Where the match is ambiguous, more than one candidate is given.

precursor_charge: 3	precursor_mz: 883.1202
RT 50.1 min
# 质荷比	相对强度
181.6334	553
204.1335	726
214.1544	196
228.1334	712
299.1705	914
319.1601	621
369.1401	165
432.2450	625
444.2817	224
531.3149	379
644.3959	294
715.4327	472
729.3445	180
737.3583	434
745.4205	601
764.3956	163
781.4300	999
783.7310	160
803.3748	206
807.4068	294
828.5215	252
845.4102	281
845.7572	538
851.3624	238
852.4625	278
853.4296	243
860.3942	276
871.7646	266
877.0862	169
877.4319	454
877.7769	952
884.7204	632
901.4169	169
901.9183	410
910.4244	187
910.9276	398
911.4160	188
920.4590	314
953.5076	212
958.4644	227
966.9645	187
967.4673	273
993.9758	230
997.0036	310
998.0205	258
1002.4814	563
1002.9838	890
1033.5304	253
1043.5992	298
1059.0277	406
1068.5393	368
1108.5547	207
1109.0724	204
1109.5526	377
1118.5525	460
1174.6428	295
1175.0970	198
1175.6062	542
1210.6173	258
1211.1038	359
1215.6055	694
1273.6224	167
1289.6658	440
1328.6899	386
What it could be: {"INALNEHQLSTHDMNTLALVIDGK": "secure"}
Mods: none
Elemental formula: C113H187N33O38S
Calculated monoisotopic mass: 2646.3435 Da
Error: -1.8 ppm
Matched intensity: 59%
Backbone bonds with an ion: 17 of 23
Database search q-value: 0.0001
From protein: Phospholipid-transporting ATPase DRS2 (DRS2, P39524)
Position in protein: 877-900
Stretches of unproven order: I1-N2, N5-E6, H7-Q8, T11-H12, N15-T16, G23-K24
Assigned peaks: y2 (204.1335) | y3 (319.1601) | y4 (432.2450) | y5 (531.3149) | y6 (644.3959) | y7 (715.4327) | y8 (828.5215) | y10 (1043.5992) | y11 (1174.6428) | y12 (1289.6658) | y14(2+) (764.3956) | y18(2+) (997.0036) | y20(2+) (1118.5525) | y21(2+) (1175.0970) | y21(3+) (783.7310) | y22(2+) (1210.6173) | y22(3+) (807.4068) | b2 (228.1334) | b3 (299.1705) | b8 (920.4590) | b9 (1033.5304) | b13(2+) (737.3583) | b16(2+) (910.4244) | b17(2+) (966.9645) | b18(2+) (1002.4814) | b19(2+) (1059.0277) | b20(2+) (1108.5547) | y20-18(2+) (1109.5526) | b16-18(2+) (901.4169) | b16-17(2+) (901.9183) | b17-17(2+) (958.4644) | b18-17(2+) (993.9758) | precursor-17(3+) (877.4319) | b16(2+) 13C (910.9276) | b17(2+) 13C (967.4673) | b18(2+) 13C (1002.9838) | y21(2+) 13C (1175.6062)
Probable second peptide in the scan: QEQGEGETFDTVIFDTAPTGHTLR (3+, m/z 883.75): y7 (781.4300) | y8 (852.4625) | y9 (953.5076) | y10 (1068.5393) | y11 (1215.6055) | y12 (1328.6899)

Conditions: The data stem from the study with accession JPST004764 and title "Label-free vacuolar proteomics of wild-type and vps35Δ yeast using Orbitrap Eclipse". The biological source of the sample is Saccharomyces cerevisiae. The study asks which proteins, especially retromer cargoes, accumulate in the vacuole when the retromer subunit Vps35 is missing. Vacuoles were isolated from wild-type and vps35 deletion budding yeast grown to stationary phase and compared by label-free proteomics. Vacuole isolation from stationary-phase cells; digestion with the Preomics iST kit; label-free DDA on an Orbitrap Eclipse with FAIMS (-45/-65 V); Proteome Discoverer search against UniProt yeast, 1% FDR. Conditions of this sample: strain: BY4741; material: isolated vacuoles; genotype: vps35 deletion; time: stationary phase. Protease: trypsin. Setup: Orbitrap Eclipse, HCD.